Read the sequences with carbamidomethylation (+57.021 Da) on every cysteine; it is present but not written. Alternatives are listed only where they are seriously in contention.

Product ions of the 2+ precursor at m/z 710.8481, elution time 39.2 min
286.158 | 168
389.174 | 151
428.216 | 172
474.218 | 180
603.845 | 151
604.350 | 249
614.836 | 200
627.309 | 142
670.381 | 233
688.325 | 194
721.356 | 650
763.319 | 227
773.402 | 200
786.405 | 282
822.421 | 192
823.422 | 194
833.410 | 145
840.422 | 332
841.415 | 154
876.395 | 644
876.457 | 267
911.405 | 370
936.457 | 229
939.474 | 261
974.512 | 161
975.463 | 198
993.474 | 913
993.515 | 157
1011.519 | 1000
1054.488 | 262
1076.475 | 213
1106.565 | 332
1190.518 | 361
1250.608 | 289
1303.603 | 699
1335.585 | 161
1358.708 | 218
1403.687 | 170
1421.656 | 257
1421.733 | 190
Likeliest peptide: DGAALGYSHGFNIV 99%
Calculated monoisotopic mass: 1419.6783 Da; Error: +2.4 ppm; Intensity explained: 32%; Cleavages seen: 7 of 13; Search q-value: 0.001; Source protein: Ketol-acid reductoisomerase (NADP(+)) (ilvC, P58256); Protein's organism: Escherichia coli; Neutral mass: 1419.682 Da
Peaks accounted for: 428.22 b5, 773.40 y7, 911.41 b10-H2O, 936.46 y8, 975.46 y9-H2O, 993.47 y9, 1076.48 b11, 1106.57 y10, 1190.52 b12, 1303.60 b13

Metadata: The study's record names Saccharomyces cerevisiae and Escherichia coli str. K-12 substr. W3110. Recorded for this sample: extract: newly synthesised protein eluate (amino acid-blocked streptavidin beads). Digestion of the proteins employed trypsin. Run on Bruker Daltonics timsTOF series.